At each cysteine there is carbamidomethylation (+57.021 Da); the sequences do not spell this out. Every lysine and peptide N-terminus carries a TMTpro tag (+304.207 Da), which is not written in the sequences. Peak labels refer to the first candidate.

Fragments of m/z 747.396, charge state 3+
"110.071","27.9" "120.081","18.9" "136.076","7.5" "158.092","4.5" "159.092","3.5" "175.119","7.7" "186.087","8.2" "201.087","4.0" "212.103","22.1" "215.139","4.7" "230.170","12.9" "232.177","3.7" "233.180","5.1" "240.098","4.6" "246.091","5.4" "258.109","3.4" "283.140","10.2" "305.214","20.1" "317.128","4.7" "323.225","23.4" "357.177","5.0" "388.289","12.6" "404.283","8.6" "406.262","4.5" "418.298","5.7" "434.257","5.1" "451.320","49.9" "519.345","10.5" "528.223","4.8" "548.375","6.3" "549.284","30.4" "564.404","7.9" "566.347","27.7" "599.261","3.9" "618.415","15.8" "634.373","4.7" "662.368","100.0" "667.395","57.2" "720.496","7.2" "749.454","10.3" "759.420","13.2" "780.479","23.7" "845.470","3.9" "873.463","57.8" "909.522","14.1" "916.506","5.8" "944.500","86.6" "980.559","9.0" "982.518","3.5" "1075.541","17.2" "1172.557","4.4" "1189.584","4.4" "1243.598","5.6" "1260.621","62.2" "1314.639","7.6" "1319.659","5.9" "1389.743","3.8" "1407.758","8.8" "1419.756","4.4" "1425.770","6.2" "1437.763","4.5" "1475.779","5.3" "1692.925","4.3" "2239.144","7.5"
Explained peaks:
158.092 internal NA-CO
186.087 internal NA
201.087 internal AE
212.103 internal PN
215.139 internal IT
246.091 internal MN
283.140 internal PNA
305.214 whole tag
317.128 internal NAM
406.262 a1
434.257 b1
451.320 y1
528.223 internal PNAMN
549.284 b2
566.347 y2
599.261 internal PNAMNA
634.373 a3
662.368 b3
667.395 y3
759.420 b4
780.479 y4
845.470 a5
873.463 b5
909.522 y5
916.506 a6
944.500 b6
980.559 y6
1075.541 b7
1172.557 b8-NH3
1189.584 b8
1243.598 b9-NH3
1260.621 b9
1314.639 b10-NH3
Call: Q[Deamidated]DLPNAMNAAEITDK
Conf.: 0.99
Formula: C83[13C]14H160N20[15N]4O33S | Calculated monoisotopic mass: 2239.1651 Da | Matched intensity: 72% | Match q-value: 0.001 | Precursor neutral mass: 2239.166 Da | Order taken from the database: none

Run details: Species sampled: Rattus norvegicus. Sample details: material: hippocampus; time: young adult (8 weeks old at start); tmt mix: ethanol gavage and water gavage rats; fraction: 16. Cleavage enzyme: trypsin. Recorded on Q Exactive HF.